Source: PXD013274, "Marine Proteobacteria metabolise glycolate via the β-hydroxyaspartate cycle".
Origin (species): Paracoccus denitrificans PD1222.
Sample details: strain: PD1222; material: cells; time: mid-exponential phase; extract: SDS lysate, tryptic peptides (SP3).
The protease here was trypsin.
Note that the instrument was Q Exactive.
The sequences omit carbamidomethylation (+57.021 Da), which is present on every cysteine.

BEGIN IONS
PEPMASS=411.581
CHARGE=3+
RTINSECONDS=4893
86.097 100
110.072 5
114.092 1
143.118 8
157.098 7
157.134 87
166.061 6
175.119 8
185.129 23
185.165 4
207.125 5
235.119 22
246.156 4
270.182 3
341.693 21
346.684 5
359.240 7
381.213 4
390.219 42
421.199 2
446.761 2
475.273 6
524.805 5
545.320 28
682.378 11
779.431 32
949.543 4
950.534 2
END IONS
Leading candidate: AIVGLPHWLAR, very strong, 99%
PTMs: none
Formula: C59H93N17O12
Backbone bonds with an ion: 9 of 10
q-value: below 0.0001
Taxon: Paracoccus denitrificans
Order not fixed by the main ion series: A1-I2
Assignments: y1 at 175.119, y2 at 246.156, y3 at 359.240, y4 at 545.320, y5 at 682.378, y5^2 at 341.693, y6 at 779.431, y6^2 at 390.219, y7^2 at 446.761, y8 at 949.543, y8^2 at 475.273, y9^2 at 524.805, b2 at 185.129, a2 at 157.134, internal-VG at 157.098, internal-PH-CO at 207.125, internal-PH at 235.119, internal-IVG at 270.182, internal-PHW at 421.199, immonium L/I at 86.097, immonium H at 110.072